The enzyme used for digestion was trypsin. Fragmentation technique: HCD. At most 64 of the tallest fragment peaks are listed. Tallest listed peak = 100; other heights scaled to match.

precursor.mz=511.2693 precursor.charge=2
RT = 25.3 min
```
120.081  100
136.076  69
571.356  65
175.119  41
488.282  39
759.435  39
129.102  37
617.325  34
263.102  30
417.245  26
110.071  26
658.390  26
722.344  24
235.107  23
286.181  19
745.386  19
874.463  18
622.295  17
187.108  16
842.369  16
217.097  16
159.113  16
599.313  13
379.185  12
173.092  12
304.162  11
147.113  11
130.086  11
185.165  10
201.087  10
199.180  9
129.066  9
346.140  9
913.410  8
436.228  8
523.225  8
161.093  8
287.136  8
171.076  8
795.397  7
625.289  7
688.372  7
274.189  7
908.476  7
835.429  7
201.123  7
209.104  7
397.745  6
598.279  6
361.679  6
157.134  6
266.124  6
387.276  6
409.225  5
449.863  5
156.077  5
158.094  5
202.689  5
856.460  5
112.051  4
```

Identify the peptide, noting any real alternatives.
1) FDTSPSIVR [0.99]

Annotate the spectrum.
120.081 [imm F]; 158.094 [y1-NH3]; 175.119 [y1]; 235.107 [a2]; 263.102 [b2]; 274.189 [y2]; 286.181 [y5++]; 346.140 [b3-H2O]; 387.276 [y3]; 571.356 [y5]; 658.390 [y6]; 759.435 [y7]; 856.460 [y8-H2O]; 874.463 [y8]

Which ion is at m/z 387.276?
The m/z 387.276 peak is y3, meaning the last 3 residues (IVR), charge 1+.